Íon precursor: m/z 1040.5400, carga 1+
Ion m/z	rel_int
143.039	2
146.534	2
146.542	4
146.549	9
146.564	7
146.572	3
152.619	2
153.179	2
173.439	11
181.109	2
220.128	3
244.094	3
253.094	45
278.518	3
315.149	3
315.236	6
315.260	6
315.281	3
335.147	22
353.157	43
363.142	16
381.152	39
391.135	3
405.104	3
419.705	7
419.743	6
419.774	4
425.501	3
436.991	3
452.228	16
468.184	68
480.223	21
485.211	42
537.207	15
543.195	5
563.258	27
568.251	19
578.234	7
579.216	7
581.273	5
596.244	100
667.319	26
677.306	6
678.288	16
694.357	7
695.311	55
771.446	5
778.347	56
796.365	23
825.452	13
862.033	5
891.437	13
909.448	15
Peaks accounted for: 825.452 is y7; 353.157 is b3 +SQH; 468.184 is b4 +D; 596.244 is b5 +Q; 695.311 is b6 +V; 796.365 is b7 +T; 909.448 is b8 +L; 578.234 is b5-H2O; 579.216 is b5-NH3; 677.306 is b6-H2O; 678.288 is b6-NH3; 778.347 is b7-H2O; 891.437 is b8-H2O; 568.251 is a5; 667.319 is a6; 244.094 is internal-DQ; 253.094 is internal-HD; 381.152 is internal-QHD; 480.223 is internal-HDQV
Suggested sequence: SQHDQVTLL
Est. probability: 99%
Modifications: none
Error: +2.8 ppm
Explained intensity: 69%
Bonds covered: 7 of 8
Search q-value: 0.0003
Protein match: Nuclear receptor subfamily 1 group D member 1 (NR1D1, P20393)
Protein's organism: Homo sapiens
Order not shown by the fragments: S1-Q2

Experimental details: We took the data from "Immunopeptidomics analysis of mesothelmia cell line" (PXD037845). Biological source: Homo sapiens. The peptides were analyzed without enzymatic digestion. Acquisition instrument: Orbitrap Fusion.